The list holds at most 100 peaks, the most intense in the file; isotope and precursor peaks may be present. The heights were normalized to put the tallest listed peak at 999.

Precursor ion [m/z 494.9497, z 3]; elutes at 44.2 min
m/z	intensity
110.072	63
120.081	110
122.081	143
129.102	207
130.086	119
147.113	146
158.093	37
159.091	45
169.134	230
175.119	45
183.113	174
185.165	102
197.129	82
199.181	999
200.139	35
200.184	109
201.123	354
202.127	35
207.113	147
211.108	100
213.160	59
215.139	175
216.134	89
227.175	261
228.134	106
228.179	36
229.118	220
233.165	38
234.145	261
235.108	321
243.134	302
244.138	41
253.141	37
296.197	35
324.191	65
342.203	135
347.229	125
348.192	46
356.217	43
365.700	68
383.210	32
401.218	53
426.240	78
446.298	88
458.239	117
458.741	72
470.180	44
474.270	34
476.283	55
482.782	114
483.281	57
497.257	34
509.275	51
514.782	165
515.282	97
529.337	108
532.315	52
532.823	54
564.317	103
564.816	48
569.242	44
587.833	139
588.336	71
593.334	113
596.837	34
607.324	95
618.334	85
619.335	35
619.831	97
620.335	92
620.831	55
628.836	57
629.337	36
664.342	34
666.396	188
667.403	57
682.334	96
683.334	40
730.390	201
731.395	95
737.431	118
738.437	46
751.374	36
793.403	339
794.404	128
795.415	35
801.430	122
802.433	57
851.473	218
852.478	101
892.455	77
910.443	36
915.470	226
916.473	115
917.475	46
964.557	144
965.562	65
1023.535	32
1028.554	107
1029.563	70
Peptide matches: {"ILEVINAHM(+15.99)VLSK": "99%"}
Mods: oxidation on M9 | Formula: C66H115N17O19S | Matched intensity: 60% | Measured neutral mass: 1481.827 Da | Residues whose order the peaks leave open: none
Annotation: 199.181 -> a2 | 234.145 -> y2 | 227.175 -> b2 | 915.470 -> y8 | 851.473 -> y8-CH4SO | 129.102 -> y1-H2O | 730.390 -> y6 | 666.396 -> y6-CH4SO | 215.139 -> y4-NH3²⁺ | 514.782 -> y9²⁺ | 147.113 -> y1 | 964.557 -> y9-CH4SO | 342.203 -> int(LEV) | 347.229 -> y3 | 801.430 -> y7 | 130.086 -> y1-NH3 | 737.431 -> y7-CH4SO | 458.239 -> y8²⁺ | 916.473 -> y8 13C | 482.782 -> y9-CH4SO²⁺ | 593.334 -> y5 | 200.184 -> a2 13C | 529.337 -> y5-CH4SO | 1028.554 -> y9 | 564.317 -> y10²⁺ | 852.478 -> y8-CH4SO 13C | 619.831 -> y11-H2O²⁺ | 515.282 -> y9²⁺ 13C | 731.395 -> y6 13C | 620.335 -> y11-H2O²⁺ 13C | 216.134 -> y2-H2O | 446.298 -> y4 | 426.240 -> y8-CH4SO²⁺ | 458.741 -> y8²⁺ 13C | 1029.563 -> y9 13C | 365.700 -> y6²⁺ | 965.562 -> y9-CH4SO 13C | 324.191 -> int(LEV-H2O) | 110.072 -> H immonium | 628.836 -> y11²⁺ | 483.281 -> y9-CH4SO²⁺ 13C | 667.403 -> y6-CH4SO 13C | 802.433 -> y7 13C | 620.831 -> y11-H2O²⁺ 13C2 | 401.218 -> y7²⁺ | 532.315 -> y10-CH4SO²⁺ | 564.816 -> y10²⁺ 13C | 738.437 -> y7-CH4SO 13C | 917.475 -> y8 13C2 | 470.180 -> int(NAHM(+15.99)) | 356.217 -> b3 | 629.337 -> y11²⁺ 13C | 228.179 -> b2 13C | 596.837 -> y11-CH4SO²⁺ | 497.257 -> int(HM(+15.99)VL)

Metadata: Material from Homo sapiens was analysed. Fragmented using HCD.